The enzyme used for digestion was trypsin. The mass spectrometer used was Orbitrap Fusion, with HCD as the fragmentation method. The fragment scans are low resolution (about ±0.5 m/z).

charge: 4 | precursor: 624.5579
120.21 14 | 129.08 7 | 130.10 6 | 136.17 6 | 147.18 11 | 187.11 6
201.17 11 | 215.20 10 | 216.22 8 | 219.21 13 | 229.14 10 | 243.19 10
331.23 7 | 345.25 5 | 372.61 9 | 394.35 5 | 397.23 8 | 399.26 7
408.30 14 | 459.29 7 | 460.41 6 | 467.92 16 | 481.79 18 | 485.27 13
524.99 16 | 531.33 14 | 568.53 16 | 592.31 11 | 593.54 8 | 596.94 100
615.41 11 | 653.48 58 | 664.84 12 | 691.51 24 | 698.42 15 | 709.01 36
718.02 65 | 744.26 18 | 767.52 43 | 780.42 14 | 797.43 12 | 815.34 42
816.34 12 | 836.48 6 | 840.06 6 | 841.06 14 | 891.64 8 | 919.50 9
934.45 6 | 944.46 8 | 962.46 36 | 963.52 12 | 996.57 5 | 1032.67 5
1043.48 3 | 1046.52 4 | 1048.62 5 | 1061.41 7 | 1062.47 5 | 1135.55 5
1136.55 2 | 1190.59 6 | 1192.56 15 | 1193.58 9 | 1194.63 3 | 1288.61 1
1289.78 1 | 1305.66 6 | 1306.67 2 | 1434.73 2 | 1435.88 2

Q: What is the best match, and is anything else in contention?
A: EGRQSGEAFVELGSEDDVKMALK
Confidence: firm
Competing matches: nothing close

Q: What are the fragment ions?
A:
  147.18 y(1)
  331.23 y(3)
  345.25 y(6)++
  919.50 y(8)
  1048.62 y(9)
  524.99 y(9)++
  1135.55 y(10)
  568.53 y(10)++
  1192.56 y(11)
  596.94 y(11)++
  1305.66 y(12)
  653.48 y(12)++
  1434.73 y(13)
  718.02 y(13)++
  767.52 y(14)++
  841.06 y(15)++
  187.11 b(2)
  615.41 b(6)
  744.26 b(7)
  372.61 b(7)++
  815.34 b(8)
  408.30 b(8)++
  962.46 b(9)
  481.79 b(9)++
  1061.41 b(10)
  531.33 b(10)++
  1190.59 b(11)
  129.08 y(1)-H2O
  243.19 y(2)-NH3
  709.01 y(13)-H2O++
  797.43 b(8)-H2O
  1043.48 b(10)-H2O
  934.45 a(9)
  120.21 F immonium
  816.34 b(8) 13C
  963.52 b(9) 13C
  1062.47 b(10) 13C
  1136.55 y(10) 13C
  1193.58 y(11) 13C
  1306.67 y(12) 13C
  1435.88 y(13) 13C

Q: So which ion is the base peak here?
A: The ion y(11)++ gives the peak at m/z 596.94; it corresponds to the last 11 residues (GSEDDVKMALK), charge 2+.